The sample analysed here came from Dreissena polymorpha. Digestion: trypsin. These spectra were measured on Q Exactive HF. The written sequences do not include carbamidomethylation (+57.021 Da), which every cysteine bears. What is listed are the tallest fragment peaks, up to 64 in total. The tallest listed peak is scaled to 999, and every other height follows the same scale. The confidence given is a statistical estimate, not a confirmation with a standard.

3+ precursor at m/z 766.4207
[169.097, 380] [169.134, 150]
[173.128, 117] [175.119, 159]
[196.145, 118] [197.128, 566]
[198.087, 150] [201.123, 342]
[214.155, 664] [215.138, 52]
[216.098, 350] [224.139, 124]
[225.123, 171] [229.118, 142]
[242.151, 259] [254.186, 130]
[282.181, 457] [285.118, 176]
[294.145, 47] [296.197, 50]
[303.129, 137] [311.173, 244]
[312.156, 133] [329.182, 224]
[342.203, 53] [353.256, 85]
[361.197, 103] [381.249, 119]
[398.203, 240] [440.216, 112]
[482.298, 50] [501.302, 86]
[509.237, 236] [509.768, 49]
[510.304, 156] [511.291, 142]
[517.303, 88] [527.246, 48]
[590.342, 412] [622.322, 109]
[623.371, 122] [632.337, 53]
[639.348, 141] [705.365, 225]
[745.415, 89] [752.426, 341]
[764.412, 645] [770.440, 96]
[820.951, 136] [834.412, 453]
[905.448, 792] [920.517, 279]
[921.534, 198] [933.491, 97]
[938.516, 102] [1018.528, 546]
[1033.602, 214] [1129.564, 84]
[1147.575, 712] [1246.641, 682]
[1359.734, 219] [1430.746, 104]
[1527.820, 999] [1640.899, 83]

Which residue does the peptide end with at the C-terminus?
Arginine (R).

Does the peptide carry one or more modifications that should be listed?
The answer is no.

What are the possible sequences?
QLSQSLLPAIVELAEDTKWR
Conf.: 99%

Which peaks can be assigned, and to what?
* 175.119 = y1 +R
* 361.197 = y2 +W
* 590.342 = y4 +TK
* 705.365 = y5 +D
* 834.412 = y6 +E
* 905.448 = y7 +A
* 1018.528 = y8 +L
* 509.768 = y8 2+
* 1147.575 = y9 +E
* 1246.641 = y10 +V
* 1359.734 = y11 +I
* 1430.746 = y12 +A
* 1527.820 = y13 +P
* 764.412 = y13 2+
* 1640.899 = y14 +L
* 820.951 = y14 2+
* 242.151 = b2 +QL
* 329.182 = b3 +S
* 770.440 = b7
* 938.516 = b9 +PA
* 1129.564 = y9-H2O
* 224.139 = b2-H2O
* 225.123 = b2-NH3
* 311.173 = b3-H2O
* 312.156 = b3-NH3
* 440.216 = b4-NH3
* 527.246 = b5-NH3
* 639.348 = b6-H2O
* 752.426 = b7-H2O
* 920.517 = b9-H2O
* 1033.602 = b10-H2O
* 214.155 = a2
* 169.097 = PA internal
* 173.128 = LS-CO internal
* 198.087 = SQ-H2O internal
* 201.123 = LS internal
* 216.098 = SQ internal
* 229.118 = VE internal
* 282.181 = LPA internal
* 285.118 = SQS-H2O internal
* 303.129 = SQS internal
* 342.203 = IVE internal
* 381.249 = PAIV internal

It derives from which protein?
Phosphatase PP2A regulatory subunit A/Splicing factor 3B subunit 1-like HEAT repeat domain-containing protein (DPMN_058194, A0A9D4C1Q3), residues 441 to 460.

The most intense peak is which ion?
That peak, m/z 1527.820, is y13: the last 13 residues (PAIVELAEDTKWR), charge 1+.